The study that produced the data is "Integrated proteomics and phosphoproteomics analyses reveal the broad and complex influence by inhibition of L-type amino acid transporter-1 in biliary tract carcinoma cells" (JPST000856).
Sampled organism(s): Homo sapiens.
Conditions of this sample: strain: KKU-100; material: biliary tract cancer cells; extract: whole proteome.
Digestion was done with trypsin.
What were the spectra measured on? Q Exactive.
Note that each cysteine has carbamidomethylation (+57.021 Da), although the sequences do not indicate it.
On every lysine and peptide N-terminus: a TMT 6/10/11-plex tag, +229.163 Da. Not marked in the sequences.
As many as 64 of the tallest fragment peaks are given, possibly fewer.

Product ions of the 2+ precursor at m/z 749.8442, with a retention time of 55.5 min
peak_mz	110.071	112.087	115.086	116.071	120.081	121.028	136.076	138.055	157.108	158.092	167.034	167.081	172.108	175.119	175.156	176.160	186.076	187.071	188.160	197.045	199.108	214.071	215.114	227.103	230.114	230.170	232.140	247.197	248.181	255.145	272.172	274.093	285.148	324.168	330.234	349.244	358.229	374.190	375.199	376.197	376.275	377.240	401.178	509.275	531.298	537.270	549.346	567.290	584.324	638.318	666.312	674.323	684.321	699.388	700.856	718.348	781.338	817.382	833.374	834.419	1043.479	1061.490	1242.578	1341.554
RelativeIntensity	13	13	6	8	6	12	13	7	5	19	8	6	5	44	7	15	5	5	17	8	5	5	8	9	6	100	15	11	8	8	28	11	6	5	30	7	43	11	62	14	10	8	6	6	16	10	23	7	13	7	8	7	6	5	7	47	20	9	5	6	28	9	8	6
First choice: FCEN[Deamidated]TQAGEGR, 99%
Cleavages seen: 6 of 10
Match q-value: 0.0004
Source protein: Golgi apparatus protein 1 (GLG1, Q92896)
Organism: Homo sapiens
Order not shown by the fragments: T5-E9
Explained peaks:
* 175.119 = y1
* 232.140 = y2
* 718.348 = y7
* 833.374 = y8
* 377.240 = b1
* 537.270 = b2
* 666.312 = b3
* 781.338 = b4
* 157.108 = y1-H2O
* 158.092 = y1-NH3
* 215.114 = y2-NH3
* 401.178 = y4-NH3
* 349.244 = a1
* 509.275 = a2
* 638.318 = a3
* 112.087 = Imm-R-NH3
* 120.081 = Imm-F
* 230.170 = cleaved tag